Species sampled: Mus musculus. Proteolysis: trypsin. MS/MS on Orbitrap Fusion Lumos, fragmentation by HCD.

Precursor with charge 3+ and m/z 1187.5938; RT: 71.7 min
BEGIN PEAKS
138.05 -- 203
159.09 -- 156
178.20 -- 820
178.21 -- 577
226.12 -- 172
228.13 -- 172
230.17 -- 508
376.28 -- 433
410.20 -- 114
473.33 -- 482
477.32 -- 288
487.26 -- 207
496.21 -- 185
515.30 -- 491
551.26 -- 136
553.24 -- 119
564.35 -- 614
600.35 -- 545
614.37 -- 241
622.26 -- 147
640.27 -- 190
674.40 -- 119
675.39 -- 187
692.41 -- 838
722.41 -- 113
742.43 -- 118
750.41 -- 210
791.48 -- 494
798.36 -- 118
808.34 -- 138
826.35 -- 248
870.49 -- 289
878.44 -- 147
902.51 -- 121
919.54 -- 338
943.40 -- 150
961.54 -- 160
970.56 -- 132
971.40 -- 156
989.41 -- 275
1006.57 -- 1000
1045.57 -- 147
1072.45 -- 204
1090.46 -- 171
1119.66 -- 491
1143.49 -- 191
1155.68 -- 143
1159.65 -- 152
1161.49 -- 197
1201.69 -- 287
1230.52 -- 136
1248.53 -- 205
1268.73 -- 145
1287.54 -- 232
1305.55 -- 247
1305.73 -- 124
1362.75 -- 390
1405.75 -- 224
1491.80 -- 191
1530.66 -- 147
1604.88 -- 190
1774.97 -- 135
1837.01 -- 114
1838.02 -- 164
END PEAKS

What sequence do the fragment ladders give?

The precursor m/z of 1187.5938 at charge 3+ translates to a neutral mass of 3559.760 Da.

Reading from the C-terminal end, the y series starts at water plus a proton (19.018):
y1 376.28: +357.26 = K(+229.16)
y2 477.32: +101.04 = T
y3 564.35: +87.03 = S
y4 692.41: +128.06 = Q
y5 791.48: +99.07 = V
y6 919.54: +128.06 = Q
y7 1006.57: +87.03 = S
y8 1119.66: +113.09 = L/I
y9 1305.73: +186.07 = W
y10 1362.75: +57.02 = G
y11 1491.80: +129.05 = E
y12 1604.88: +113.08 = L/I
Whole peptide (MH+) minus the last y ion: 1955.89 = a stretch that the mass alone does not identify

b series | from N-terminus | start H+ (1.007):
b? 496.21: +495.20 = a stretch that the mass alone does not identify
b? 553.24: +57.03 = G
b? 640.27: +87.03 = S
b? 826.35: +186.08 = W
b? 989.41: +163.06 = Y
b? 1090.46: +101.05 = T
b? 1161.49: +71.03 = A
b? 1248.53: +87.04 = S
b? 1305.55: +57.02 = G
b? 1530.66: +225.11 = possibly P + Q

From b 1530.66, y 1604.88 and the neutral mass: 426.23 = a stretch that the mass alone does not identify

That gives {495.20}GSWYTASG{225.11}{426.23}LEGWLSQVQSTK(+229.16); these steps do not settle the rest. Any L could be I.

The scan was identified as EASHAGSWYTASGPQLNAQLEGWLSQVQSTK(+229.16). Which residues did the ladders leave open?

495.20: EASHA, 495.208 by calculation
225.11: PQ, 225.111 by calculation
426.23: LNAQ, 426.223 by calculation
The whole peptide comes to 3559.753 Da, against 3559.760 measured.

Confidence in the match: confident
Annotation: 376.28: y1, 477.32: y2, 564.35: y3, 692.41: y4, 791.48: y5, 919.54: y6, 1006.57: y7, 1119.66: y8, 1305.73: y9, 1362.75: y10, 1491.80: y11, 1604.88: y12, 496.21: b5, 553.24: b6, 640.27: b7, 826.35: b8, 989.41: b9, 1090.46: b10, 1161.49: b11, 1248.53: b12, 1305.55: b13, 1530.66: b15, 674.40: y4-H2O, 675.39: y4-NH3, 622.26: b7-H2O, 808.34: b8-H2O, 971.40: b9-H2O, 1072.45: b10-H2O, 1143.49: b11-H2O, 1230.52: b12-H2O, 1287.54: b13-H2O, 798.36: a8, 226.12: int. PQ, 228.13: int. LN, 159.09: imm W, 230.17: cleaved tag